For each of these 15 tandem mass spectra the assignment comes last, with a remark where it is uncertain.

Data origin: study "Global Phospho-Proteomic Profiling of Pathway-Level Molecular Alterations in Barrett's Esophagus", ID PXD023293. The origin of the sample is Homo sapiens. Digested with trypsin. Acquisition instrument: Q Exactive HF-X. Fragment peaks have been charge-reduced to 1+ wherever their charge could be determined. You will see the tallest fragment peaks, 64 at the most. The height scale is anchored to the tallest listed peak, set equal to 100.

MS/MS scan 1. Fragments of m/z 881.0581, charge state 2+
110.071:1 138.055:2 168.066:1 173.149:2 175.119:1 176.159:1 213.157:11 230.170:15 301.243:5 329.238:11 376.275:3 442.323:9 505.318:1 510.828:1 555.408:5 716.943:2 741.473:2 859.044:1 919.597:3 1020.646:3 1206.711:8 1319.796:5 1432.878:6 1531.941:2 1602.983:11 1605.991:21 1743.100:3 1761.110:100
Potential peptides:
1. [+229.1629]-VLLGETGK[+229.1629]EK[+229.1629] | firm
Intensity explained: 76% | Backbone bonds with an ion: 7 of 9 | Residues whose order the peaks leave open: G4-E5, G7-K8
Peak annotations:
110.071 1 ?
138.055 2 ?
168.066 1 ?
173.149 2 ?
175.119 1 ?
176.159 1 ?
213.157 11 ?
230.170 15 whole tag
301.243 5 a1
329.238 11 b1
376.275 3 y1
442.323 9 b2
505.318 1 y2
510.828 1 y5++
555.408 5 b3
716.943 2 y9++
741.473 2 b5
859.044 1 ?
919.597 3 y4
1020.646 3 y5
1206.711 8 y7
1319.796 5 y8
1432.878 6 y9
1531.941 2 ?
1602.983 11 ?
1605.991 21 ?
1743.100 3 ?
1761.110 100 parent

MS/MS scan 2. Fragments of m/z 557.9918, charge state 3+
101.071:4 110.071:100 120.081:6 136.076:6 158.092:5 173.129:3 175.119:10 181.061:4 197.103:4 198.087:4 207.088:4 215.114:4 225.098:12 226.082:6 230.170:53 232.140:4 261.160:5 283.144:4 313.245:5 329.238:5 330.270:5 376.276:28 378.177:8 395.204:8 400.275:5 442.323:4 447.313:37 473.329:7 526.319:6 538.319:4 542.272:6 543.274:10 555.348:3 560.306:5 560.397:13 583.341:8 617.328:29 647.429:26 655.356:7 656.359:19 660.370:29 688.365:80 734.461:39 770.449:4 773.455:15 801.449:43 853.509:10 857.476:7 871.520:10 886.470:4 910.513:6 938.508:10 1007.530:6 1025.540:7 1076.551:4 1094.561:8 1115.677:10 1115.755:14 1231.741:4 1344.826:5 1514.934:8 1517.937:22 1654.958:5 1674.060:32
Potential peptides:
1. [+229.1629]-GLC[+57.0215]GAIHSSIAK[+229.1629] | firm
Intensity explained: 67% | Backbone bonds with an ion: 10 of 11 | Residues whose order the peaks leave open: G1-L2
Peak annotations:
101.071 4 ?
110.071 100 imm H
120.081 6 ?
136.076 6 ?
158.092 5 ?
173.129 3 ?
175.119 10 ?
181.061 4 ?
197.103 4 HS-CO internal
198.087 4 ?
207.088 4 HS-H2O internal
215.114 4 ?
225.098 12 HS internal
226.082 6 ?
230.170 53 whole tag
232.140 4 ?
261.160 5 ?
283.144 4 ?
313.245 5 ?
329.238 5 ?
330.270 5 ?
376.276 28 y1
378.177 8 ?
395.204 8 ?
400.275 5 b2
442.323 4 ?
447.313 37 y2
473.329 7 ?
526.319 6 ?
538.319 4 ?
542.272 6 ?
543.274 10 ?
555.348 3 ?
560.306 5 b3
560.397 13 y3
583.341 8 ?
617.328 29 b4
647.429 26 y4
655.356 7 ?
656.359 19 ?
660.370 29 a5
688.365 80 b5
734.461 39 y5
770.449 4 ?
773.455 15 a6
801.449 43 b6
853.509 10 y6-H2O
857.476 7 ?
871.520 10 y6
886.470 4 ?
910.513 6 a7
938.508 10 b7
1007.530 6 b8-H2O
1025.540 7 b8
1076.551 4 ?
1094.561 8 b9-H2O
1115.677 10 ?
1115.755 14 ?
1231.741 4 ?
1344.826 5 ?
1514.934 8 ?
1517.937 22 ?
1654.958 5 ?
1674.060 32 ?

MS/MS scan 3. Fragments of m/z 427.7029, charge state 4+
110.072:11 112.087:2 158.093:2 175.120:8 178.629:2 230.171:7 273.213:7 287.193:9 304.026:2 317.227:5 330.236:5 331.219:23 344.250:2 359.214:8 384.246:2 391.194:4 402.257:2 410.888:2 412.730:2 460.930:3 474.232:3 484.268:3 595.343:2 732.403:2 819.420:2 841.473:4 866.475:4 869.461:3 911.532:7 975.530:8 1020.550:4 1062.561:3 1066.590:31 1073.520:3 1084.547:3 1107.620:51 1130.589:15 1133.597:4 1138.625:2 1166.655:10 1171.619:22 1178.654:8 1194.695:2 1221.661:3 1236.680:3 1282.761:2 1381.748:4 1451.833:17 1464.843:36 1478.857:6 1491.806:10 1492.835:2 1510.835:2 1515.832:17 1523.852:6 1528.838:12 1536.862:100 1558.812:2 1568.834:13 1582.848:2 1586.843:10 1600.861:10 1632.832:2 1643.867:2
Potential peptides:
1. [+229.1629]-GPPNHHM[+15.9949]GPM[+15.9949]SER | good
Intensity explained: 11% | Backbone bonds with an ion: 8 of 12 | Residues whose order the peaks leave open: P3-N4, M7-G8, P9-M10, S11-E12
Peak annotations:
110.072 11 imm H
112.087 2 imm R-NH3
158.093 2 y1-NH3
175.120 8 y1
178.629 2 ?
230.171 7 whole tag
273.213 7 ?
287.193 9 b1
304.026 2 ?
317.227 5 ?
330.236 5 ?
331.219 23 ?
344.250 2 ?
359.214 8 ?
384.246 2 b2
391.194 4 y3
402.257 2 ?
410.888 2 ?
412.730 2 ?
460.930 3 ?
474.232 3 y4-CH4SO
484.268 3 ?
595.343 2 b4
732.403 2 b5
819.420 2 ?
841.473 4 ?
866.475 4 ?
869.461 3 b6
911.532 7 ?
975.530 8 ?
1020.550 4 ?
1062.561 3 ?
1066.590 31 ?
1073.520 3 b8
1084.547 3 ?
1107.620 51 ?
1130.589 15 ?
1133.597 4 ?
1138.625 2 ?
1166.655 10 ?
1171.619 22 ?
1178.654 8 ?
1194.695 2 ?
1221.661 3 ?
1236.680 3 ?
1282.761 2 ?
1381.748 4 ?
1451.833 17 ?
1464.843 36 ?
1478.857 6 ?
1491.806 10 ?
1492.835 2 ?
1510.835 2 ?
1515.832 17 ?
1523.852 6 ?
1528.838 12 ?
1536.862 100 ?
1558.812 2 ?
1568.834 13 ?
1582.848 2 ?
1586.843 10 ?
1600.861 10 ?
1632.832 2 ?
1643.867 2 ?

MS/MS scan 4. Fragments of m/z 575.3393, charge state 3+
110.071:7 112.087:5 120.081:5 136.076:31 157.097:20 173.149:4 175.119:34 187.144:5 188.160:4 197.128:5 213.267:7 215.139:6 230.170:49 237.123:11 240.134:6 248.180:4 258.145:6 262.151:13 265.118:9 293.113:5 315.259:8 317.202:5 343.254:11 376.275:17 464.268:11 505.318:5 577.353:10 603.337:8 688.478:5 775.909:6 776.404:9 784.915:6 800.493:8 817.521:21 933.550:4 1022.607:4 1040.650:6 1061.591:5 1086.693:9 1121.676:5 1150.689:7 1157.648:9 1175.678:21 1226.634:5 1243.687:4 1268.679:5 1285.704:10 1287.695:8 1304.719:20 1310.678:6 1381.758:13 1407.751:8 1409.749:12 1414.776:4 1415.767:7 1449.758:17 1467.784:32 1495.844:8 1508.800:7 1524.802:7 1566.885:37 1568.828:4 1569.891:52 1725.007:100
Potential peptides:
1. [+229.1629]-LMEVC[+57.0215]K[+229.1629]EK[+229.1629] | good
Intensity explained: 15% | Backbone bonds with an ion: 5 of 7 | Residues whose order the peaks leave open: M2-E3, C5-K6
Peak annotations:
110.071 7 ?
112.087 5 ?
120.081 5 ?
136.076 31 ?
157.097 20 ?
173.149 4 ?
175.119 34 ?
187.144 5 ?
188.160 4 ?
197.128 5 ?
213.267 7 ?
215.139 6 ?
230.170 49 whole tag
237.123 11 ?
240.134 6 ?
248.180 4 ?
258.145 6 ?
262.151 13 ?
265.118 9 ?
293.113 5 ?
315.259 8 a1
317.202 5 ?
343.254 11 b1
376.275 17 y1
464.268 11 ?
505.318 5 y2
577.353 10 ?
603.337 8 b3
688.478 5 ?
775.909 6 ?
776.404 9 ?
784.915 6 ?
800.493 8 ?
817.521 21 ?
933.550 4 ?
1022.607 4 y4
1040.650 6 ?
1061.591 5 ?
1086.693 9 ?
1121.676 5 y5
1150.689 7 ?
1157.648 9 ?
1175.678 21 ?
1226.634 5 ?
1243.687 4 ?
1268.679 5 ?
1285.704 10 ?
1287.695 8 ?
1304.719 20 ?
1310.678 6 ?
1381.758 13 y7
1407.751 8 ?
1409.749 12 ?
1414.776 4 ?
1415.767 7 ?
1449.758 17 ?
1467.784 32 ?
1495.844 8 ?
1508.800 7 ?
1524.802 7 ?
1566.885 37 ?
1568.828 4 ?
1569.891 52 ?
1725.007 100 ?

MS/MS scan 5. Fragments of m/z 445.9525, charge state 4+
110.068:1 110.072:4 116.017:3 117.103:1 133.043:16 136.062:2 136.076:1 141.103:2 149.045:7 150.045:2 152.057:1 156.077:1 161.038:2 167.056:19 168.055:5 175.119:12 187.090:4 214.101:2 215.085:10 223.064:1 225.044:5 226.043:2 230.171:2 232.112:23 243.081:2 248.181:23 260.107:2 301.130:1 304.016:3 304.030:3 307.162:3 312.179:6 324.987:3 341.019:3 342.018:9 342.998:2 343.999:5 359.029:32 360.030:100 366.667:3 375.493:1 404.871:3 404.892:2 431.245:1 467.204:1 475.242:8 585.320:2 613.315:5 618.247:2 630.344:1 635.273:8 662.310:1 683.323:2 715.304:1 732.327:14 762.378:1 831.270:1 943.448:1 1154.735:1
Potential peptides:
1. [+229.1629]-C[+57.0215]VQASNC[+57.0215]PC[+57.0215]YHR | good
Intensity explained: 20% | Backbone bonds with an ion: 5 of 11 | Residues whose order the peaks leave open: C1-C7
Peak annotations:
110.068 1 ?
110.072 4 imm H
116.017 3 ?
117.103 1 ?
133.043 16 imm C(cam)
136.062 2 ?
136.076 1 imm Y
141.103 2 ?
149.045 7 ?
150.045 2 ?
152.057 1 ?
156.077 1 ?
161.038 2 ?
167.056 19 ?
168.055 5 ?
175.119 12 y1
187.090 4 ?
214.101 2 ?
215.085 10 ?
223.064 1 ?
225.044 5 ?
226.043 2 ?
230.171 2 whole tag
232.112 23 ?
243.081 2 ?
248.181 23 ?
260.107 2 ?
301.130 1 ?
304.016 3 ?
304.030 3 ?
307.162 3 ?
312.179 6 y2
324.987 3 ?
341.019 3 ?
342.018 9 ?
342.998 2 ?
343.999 5 ?
359.029 32 ?
360.030 100 ?
366.667 3 y5++
375.493 1 ?
404.871 3 ?
404.892 2 ?
431.245 1 ?
467.204 1 ?
475.242 8 y3
585.320 2 ?
613.315 5 ?
618.247 2 y4-NH3
630.344 1 ?
635.273 8 y4
662.310 1 ?
683.323 2 ?
715.304 1 y5-NH3
732.327 14 y5
762.378 1 ?
831.270 1 ?
943.448 1 ?
1154.735 1 ?

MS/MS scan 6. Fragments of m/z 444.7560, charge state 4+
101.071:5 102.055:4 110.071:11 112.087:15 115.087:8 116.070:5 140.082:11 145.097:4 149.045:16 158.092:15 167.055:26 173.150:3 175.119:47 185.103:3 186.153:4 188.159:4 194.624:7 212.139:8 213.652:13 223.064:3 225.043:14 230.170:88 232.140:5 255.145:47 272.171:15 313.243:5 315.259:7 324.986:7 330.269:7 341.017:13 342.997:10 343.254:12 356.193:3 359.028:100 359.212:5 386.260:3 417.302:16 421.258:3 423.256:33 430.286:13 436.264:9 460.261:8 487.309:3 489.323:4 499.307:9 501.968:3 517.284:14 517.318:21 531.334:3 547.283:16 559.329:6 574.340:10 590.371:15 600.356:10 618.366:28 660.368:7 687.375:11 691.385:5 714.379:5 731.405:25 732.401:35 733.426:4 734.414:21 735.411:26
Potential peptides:
1. [+229.1629]-ETVVK[+229.1629]EDEGRR | good
Intensity explained: 23% | Backbone bonds with an ion: 6 of 10 | Residues whose order the peaks leave open: V4-D7, G9-R10
Peak annotations:
101.071 5 ?
102.055 4 imm E
110.071 11 ?
112.087 15 imm R-NH3
115.087 8 ?
116.070 5 ?
140.082 11 ?
145.097 4 ?
149.045 16 ?
158.092 15 y1-NH3
167.055 26 ?
173.150 3 ?
175.119 47 y1
185.103 3 ?
186.153 4 ?
188.159 4 ?
194.624 7 y3++
212.139 8 ?
213.652 13 ?
223.064 3 ?
225.043 14 ?
230.170 88 whole tag
232.140 5 ?
255.145 47 ?
272.171 15 ?
313.243 5 ?
315.259 7 ?
324.986 7 ?
330.269 7 ?
341.017 13 ?
342.997 10 ?
343.254 12 ?
356.193 3 ?
359.028 100 ?
359.212 5 b1
386.260 3 ?
417.302 16 ?
421.258 3 ?
423.256 33 ?
430.286 13 ?
436.264 9 ?
460.261 8 b2
487.309 3 ?
489.323 4 ?
499.307 9 ?
501.968 3 ?
517.284 14 y4
517.318 21 ?
531.334 3 a3
547.283 16 ?
559.329 6 b3
574.340 10 ?
590.371 15 ?
600.356 10 ?
618.366 28 ?
660.368 7 ?
687.375 11 ?
691.385 5 ?
714.379 5 ?
731.405 25 ?
732.401 35 ?
733.426 4 ?
734.414 21 ?
735.411 26 ?

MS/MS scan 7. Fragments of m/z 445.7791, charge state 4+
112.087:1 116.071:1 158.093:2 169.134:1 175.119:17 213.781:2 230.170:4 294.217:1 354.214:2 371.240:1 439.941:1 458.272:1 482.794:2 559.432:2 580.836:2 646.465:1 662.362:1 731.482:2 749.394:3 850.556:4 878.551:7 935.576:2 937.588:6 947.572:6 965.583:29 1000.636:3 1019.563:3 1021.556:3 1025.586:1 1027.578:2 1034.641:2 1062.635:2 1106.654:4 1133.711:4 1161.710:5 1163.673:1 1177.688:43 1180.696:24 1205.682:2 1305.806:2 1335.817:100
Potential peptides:
1. [+229.1629]-K[+229.1629]SINVIQHINR | good
Intensity explained: 12% | Backbone bonds with an ion: 4 of 10 | Residues whose order the peaks leave open: I3-V5, I6-N10
Peak annotations:
112.087 1 imm R-NH3
116.071 1 ?
158.093 2 y1-NH3
169.134 1 ?
175.119 17 y1
213.781 2 ?
230.170 4 whole tag
294.217 1 b1++
354.214 2 ?
371.240 1 ?
439.941 1 ?
458.272 1 ?
482.794 2 ?
559.432 2 a1
580.836 2 ?
646.465 1 a2
662.362 1 ?
731.482 2 ?
749.394 3 ?
850.556 4 ?
878.551 7 ?
935.576 2 ?
937.588 6 ?
947.572 6 ?
965.583 29 ?
1000.636 3 b5
1019.563 3 ?
1021.556 3 ?
1025.586 1 ?
1027.578 2 ?
1034.641 2 ?
1062.635 2 ?
1106.654 4 y9
1133.711 4 ?
1161.710 5 ?
1163.673 1 ?
1177.688 43 ?
1180.696 24 ?
1205.682 2 ?
1305.806 2 ?
1335.817 100 ?

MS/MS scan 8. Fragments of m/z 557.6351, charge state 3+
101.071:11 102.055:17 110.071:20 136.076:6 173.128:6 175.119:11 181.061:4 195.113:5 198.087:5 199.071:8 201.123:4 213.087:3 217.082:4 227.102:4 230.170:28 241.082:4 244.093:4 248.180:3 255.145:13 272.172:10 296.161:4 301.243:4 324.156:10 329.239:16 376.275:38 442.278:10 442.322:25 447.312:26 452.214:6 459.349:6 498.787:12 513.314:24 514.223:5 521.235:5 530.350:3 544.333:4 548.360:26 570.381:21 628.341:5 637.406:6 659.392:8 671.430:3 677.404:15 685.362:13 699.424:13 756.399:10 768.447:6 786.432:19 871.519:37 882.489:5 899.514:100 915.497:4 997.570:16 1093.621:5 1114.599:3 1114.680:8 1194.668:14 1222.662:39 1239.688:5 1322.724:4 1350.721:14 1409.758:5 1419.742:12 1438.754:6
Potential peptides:
1. [+229.1629]-VIQESEAGDAGLPR | firm
Intensity explained: 31% | Backbone bonds with an ion: 11 of 13 | Residues whose order the peaks leave open: S5-E6, G11-L12
Peak annotations:
101.071 11 imm Q
102.055 17 imm E
110.071 20 ?
136.076 6 ?
173.128 6 ?
175.119 11 y1
181.061 4 ?
195.113 5 ?
198.087 5 ?
199.071 8 ?
201.123 4 ?
213.087 3 ?
217.082 4 ?
227.102 4 ?
230.170 28 whole tag
241.082 4 ?
244.093 4 AGD internal
248.180 3 ?
255.145 13 y2-NH3
272.172 10 y2
296.161 4 ?
301.243 4 a1
324.156 10 ?
329.239 16 b1
376.275 38 ?
442.278 10 y4
442.322 25 b2
447.312 26 ?
452.214 6 ?
459.349 6 ?
498.787 12 ?
513.314 24 y5
514.223 5 ?
521.235 5 ?
530.350 3 ?
544.333 4 ?
548.360 26 ?
570.381 21 b3
628.341 5 y6
637.406 6 ?
659.392 8 ?
671.430 3 a4
677.404 15 ?
685.362 13 y7
699.424 13 b4
756.399 10 y8
768.447 6 b5-H2O
786.432 19 ?
871.519 37 ?
882.489 5 ?
899.514 100 ?
915.497 4 b6
997.570 16 ?
1093.621 5 ?
1114.599 3 ?
1114.680 8 ?
1194.668 14 ?
1222.662 39 ?
1239.688 5 ?
1322.724 4 ?
1350.721 14 ?
1409.758 5 ?
1419.742 12 ?
1438.754 6 ?

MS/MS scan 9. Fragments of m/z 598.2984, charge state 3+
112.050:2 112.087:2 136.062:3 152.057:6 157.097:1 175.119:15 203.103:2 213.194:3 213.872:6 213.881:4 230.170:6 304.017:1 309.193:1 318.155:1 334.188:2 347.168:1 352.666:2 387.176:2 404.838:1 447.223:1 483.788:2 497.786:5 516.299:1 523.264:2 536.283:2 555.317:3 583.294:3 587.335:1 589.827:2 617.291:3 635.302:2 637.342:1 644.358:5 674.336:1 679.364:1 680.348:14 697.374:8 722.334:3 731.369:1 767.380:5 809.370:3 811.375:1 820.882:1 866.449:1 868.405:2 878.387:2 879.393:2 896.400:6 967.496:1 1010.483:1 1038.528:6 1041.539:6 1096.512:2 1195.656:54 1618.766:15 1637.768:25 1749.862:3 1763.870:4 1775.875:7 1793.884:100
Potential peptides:
1. [+229.1629]-GC[+57.0215]TSSSSLSPPRGDR | firm
Intensity explained: 27% | Backbone bonds with an ion: 8 of 14 | Residues whose order the peaks leave open: G1-C2, T3-S4, L8-S9, P10-R12, G13-D14
Peak annotations:
112.050 2 ?
112.087 2 imm R-NH3
136.062 3 ?
152.057 6 ?
157.097 1 ?
175.119 15 y1
203.103 2 ?
213.194 3 ?
213.872 6 ?
213.881 4 ?
230.170 6 whole tag
304.017 1 ?
309.193 1 ?
318.155 1 ?
334.188 2 ?
347.168 1 y3
352.666 2 ?
387.176 2 ?
404.838 1 ?
447.223 1 b2
483.788 2 ?
497.786 5 ?
516.299 1 ?
523.264 2 PPRGD internal
536.283 2 y10++
555.317 3 ?
583.294 3 y5-NH3
587.335 1 ?
589.827 2 ?
617.291 3 b4-H2O
635.302 2 b4
637.342 1 ?
644.358 5 ?
674.336 1 ?
679.364 1 y6-H2O
680.348 14 y6-NH3
697.374 8 y6
722.334 3 b5
731.369 1 ?
767.380 5 y7-NH3
809.370 3 b6
811.375 1 ?
820.882 1 ?
866.449 1 ?
868.405 2 a7
878.387 2 b7-H2O
879.393 2 b7-H2O isotope
896.400 6 b7
967.496 1 y9-NH3
1010.483 1 ?
1038.528 6 ?
1041.539 6 ?
1096.512 2 b9
1195.656 54 ?
1618.766 15 b14
1637.768 25 ?
1749.862 3 ?
1763.870 4 ?
1775.875 7 ?
1793.884 100 ?

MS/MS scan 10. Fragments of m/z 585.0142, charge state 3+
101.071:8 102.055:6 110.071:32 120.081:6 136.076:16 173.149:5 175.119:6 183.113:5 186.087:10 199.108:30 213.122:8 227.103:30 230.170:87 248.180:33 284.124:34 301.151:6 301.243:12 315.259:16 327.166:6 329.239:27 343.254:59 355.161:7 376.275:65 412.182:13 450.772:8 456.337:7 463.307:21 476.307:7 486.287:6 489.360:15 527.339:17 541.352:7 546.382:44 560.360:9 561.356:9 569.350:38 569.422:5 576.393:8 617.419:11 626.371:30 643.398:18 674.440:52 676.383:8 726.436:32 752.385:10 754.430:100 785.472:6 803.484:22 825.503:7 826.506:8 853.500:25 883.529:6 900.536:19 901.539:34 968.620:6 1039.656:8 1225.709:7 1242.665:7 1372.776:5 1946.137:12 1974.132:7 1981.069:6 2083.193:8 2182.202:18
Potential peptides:
1. [+229.1629]-LPEGQVPEGAGLK[+229.1629] | firm
Intensity explained: 65% | Backbone bonds with an ion: 11 of 12 | Residues whose order the peaks leave open: P2-E3
Peak annotations:
101.071 8 imm Q
102.055 6 imm E
110.071 32 ?
120.081 6 ?
136.076 16 ?
173.149 5 ?
175.119 6 ?
183.113 5 ?
186.087 10 GQ internal
199.108 30 PE-CO internal
213.122 8 ?
227.103 30 PE internal
230.170 87 whole tag
248.180 33 ?
284.124 34 PEG internal
301.151 6 ?
301.243 12 ?
315.259 16 a1
327.166 6 ?
329.239 27 ?
343.254 59 b1
355.161 7 PEGA internal
376.275 65 y1
412.182 13 PEGQ internal
450.772 8 y7++
456.337 7 ?
463.307 21 ?
476.307 7 ?
486.287 6 ?
489.360 15 y2
527.339 17 ?
541.352 7 a3
546.382 44 y3
560.360 9 ?
561.356 9 ?
569.350 38 b3
569.422 5 ?
576.393 8 ?
617.419 11 y4
626.371 30 b4
643.398 18 ?
674.440 52 y5
676.383 8 ?
726.436 32 a5
752.385 10 ?
754.430 100 b5
785.472 6 y6-H2O
803.484 22 y6
825.503 7 a6
826.506 8 ?
853.500 25 b6
883.529 6 ?
900.536 19 y7
901.539 34 ?
968.620 6 ?
1039.656 8 ?
1225.709 7 ?
1242.665 7 ?
1372.776 5 ?
1946.137 12 ?
1974.132 7 ?
1981.069 6 ?
2083.193 8 ?
2182.202 18 ?

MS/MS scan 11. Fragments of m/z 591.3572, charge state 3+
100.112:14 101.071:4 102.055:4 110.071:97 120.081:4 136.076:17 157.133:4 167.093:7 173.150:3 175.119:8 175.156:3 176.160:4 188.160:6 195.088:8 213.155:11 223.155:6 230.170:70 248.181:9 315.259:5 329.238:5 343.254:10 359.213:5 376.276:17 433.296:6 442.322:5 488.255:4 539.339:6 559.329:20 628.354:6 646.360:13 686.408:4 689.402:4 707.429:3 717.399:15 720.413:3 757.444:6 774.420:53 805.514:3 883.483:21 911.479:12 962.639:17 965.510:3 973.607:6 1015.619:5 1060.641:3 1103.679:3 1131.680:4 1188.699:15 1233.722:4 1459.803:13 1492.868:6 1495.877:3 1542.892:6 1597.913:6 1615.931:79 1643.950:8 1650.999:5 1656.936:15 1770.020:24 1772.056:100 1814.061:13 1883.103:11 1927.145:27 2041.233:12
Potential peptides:
1. [+229.1629]-EEGLK[+229.1629]AFYK[+229.1629] | good
Intensity explained: 28% | Backbone bonds with an ion: 6 of 8 | Residues whose order the peaks leave open: G3-K5
Peak annotations:
100.112 14 ?
101.071 4 ?
102.055 4 imm E
110.071 97 ?
120.081 4 imm F
136.076 17 imm Y
157.133 4 ?
167.093 7 ?
173.150 3 ?
175.119 8 ?
175.156 3 ?
176.160 4 ?
188.160 6 ?
195.088 8 ?
213.155 11 ?
223.155 6 ?
230.170 70 whole tag
248.181 9 ?
315.259 5 ?
329.238 5 ?
343.254 10 ?
359.213 5 b1
376.276 17 y1
433.296 6 ?
442.322 5 ?
488.255 4 b2
539.339 6 y2
559.329 20 ?
628.354 6 ?
646.360 13 ?
686.408 4 y3
689.402 4 ?
707.429 3 y8++
717.399 15 ?
720.413 3 ?
757.444 6 y4
774.420 53 ?
805.514 3 ?
883.483 21 ?
911.479 12 ?
962.639 17 ?
965.510 3 ?
973.607 6 ?
1015.619 5 b5
1060.641 3 ?
1103.679 3 ?
1131.680 4 ?
1188.699 15 ?
1233.722 4 b7
1459.803 13 ?
1492.868 6 ?
1495.877 3 ?
1542.892 6 ?
1597.913 6 ?
1615.931 79 ?
1643.950 8 ?
1650.999 5 ?
1656.936 15 ?
1770.020 24 ?
1772.056 100 parent
1814.061 13 ?
1883.103 11 ?
1927.145 27 ?
2041.233 12 ?

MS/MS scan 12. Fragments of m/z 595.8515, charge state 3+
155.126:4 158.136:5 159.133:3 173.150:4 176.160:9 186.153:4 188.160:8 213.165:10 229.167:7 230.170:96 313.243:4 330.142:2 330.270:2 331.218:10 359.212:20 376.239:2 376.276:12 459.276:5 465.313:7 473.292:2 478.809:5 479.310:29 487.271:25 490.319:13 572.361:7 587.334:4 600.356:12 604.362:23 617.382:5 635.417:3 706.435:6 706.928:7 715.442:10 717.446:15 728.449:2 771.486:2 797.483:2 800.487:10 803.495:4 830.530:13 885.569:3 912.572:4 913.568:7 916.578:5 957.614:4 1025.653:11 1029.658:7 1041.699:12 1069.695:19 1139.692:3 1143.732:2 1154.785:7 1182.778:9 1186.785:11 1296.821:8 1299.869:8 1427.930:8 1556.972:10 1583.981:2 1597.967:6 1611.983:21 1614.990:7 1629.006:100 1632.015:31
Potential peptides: no confident match

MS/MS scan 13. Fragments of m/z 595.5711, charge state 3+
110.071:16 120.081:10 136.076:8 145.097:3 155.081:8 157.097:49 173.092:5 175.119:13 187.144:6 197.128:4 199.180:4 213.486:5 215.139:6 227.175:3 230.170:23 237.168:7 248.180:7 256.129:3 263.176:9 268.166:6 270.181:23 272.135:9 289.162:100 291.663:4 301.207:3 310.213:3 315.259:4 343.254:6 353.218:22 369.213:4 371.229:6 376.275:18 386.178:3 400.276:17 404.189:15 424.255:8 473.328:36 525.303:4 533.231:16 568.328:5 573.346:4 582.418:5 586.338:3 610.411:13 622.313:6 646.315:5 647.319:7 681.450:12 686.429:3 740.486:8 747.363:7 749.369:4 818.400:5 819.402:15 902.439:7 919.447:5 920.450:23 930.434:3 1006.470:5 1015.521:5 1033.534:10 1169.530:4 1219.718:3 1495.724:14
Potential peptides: no confident match

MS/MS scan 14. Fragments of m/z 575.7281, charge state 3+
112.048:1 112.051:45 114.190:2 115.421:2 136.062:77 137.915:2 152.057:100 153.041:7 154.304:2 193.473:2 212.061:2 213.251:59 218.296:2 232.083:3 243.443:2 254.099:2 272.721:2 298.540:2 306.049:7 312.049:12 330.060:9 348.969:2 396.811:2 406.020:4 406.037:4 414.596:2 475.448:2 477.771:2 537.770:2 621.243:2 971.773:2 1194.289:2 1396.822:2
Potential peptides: none found

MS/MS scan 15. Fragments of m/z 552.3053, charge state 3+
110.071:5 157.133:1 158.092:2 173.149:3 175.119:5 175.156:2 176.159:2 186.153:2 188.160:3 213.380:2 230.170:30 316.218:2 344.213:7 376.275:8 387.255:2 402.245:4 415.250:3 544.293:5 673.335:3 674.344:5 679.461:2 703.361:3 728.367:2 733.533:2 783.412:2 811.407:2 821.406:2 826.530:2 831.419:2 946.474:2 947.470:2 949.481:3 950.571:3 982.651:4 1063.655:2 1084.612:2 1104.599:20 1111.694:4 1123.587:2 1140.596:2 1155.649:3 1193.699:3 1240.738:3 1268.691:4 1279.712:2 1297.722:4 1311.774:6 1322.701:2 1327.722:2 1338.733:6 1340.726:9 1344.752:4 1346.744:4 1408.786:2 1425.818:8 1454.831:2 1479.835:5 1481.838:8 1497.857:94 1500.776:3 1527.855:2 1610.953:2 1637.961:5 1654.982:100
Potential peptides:
1. [+229.1629]-YK[+229.1629]EALEQC[+57.0215]R | speculative
Peak annotations:
110.071 5 ?
157.133 1 ?
158.092 2 y1-NH3
173.149 3 ?
175.119 5 y1
175.156 2 ?
176.159 2 ?
186.153 2 ?
188.160 3 ?
213.380 2 ?
230.170 30 whole tag
316.218 2 ?
344.213 7 ?
376.275 8 ?
387.255 2 ?
402.245 4 ?
415.250 3 ?
544.293 5 ?
673.335 3 ?
674.344 5 ?
679.461 2 ?
703.361 3 ?
728.367 2 ?
733.533 2 ?
783.412 2 ?
811.407 2 ?
821.406 2 ?
826.530 2 ?
831.419 2 ?
946.474 2 ?
947.470 2 ?
949.481 3 ?
950.571 3 b4
982.651 4 ?
1063.655 2 b5
1084.612 2 ?
1104.599 20 ?
1111.694 4 ?
1123.587 2 ?
1140.596 2 ?
1155.649 3 ?
1193.699 3 ?
1240.738 3 ?
1268.691 4 ?
1279.712 2 ?
1297.722 4 ?
1311.774 6 ?
1322.701 2 ?
1327.722 2 ?
1338.733 6 ?
1340.726 9 ?
1344.752 4 ?
1346.744 4 ?
1408.786 2 ?
1425.818 8 ?
1454.831 2 ?
1479.835 5 ?
1481.838 8 ?
1497.857 94 ?
1500.776 3 ?
1527.855 2 ?
1610.953 2 ?
1637.961 5 ?
1654.982 100 ?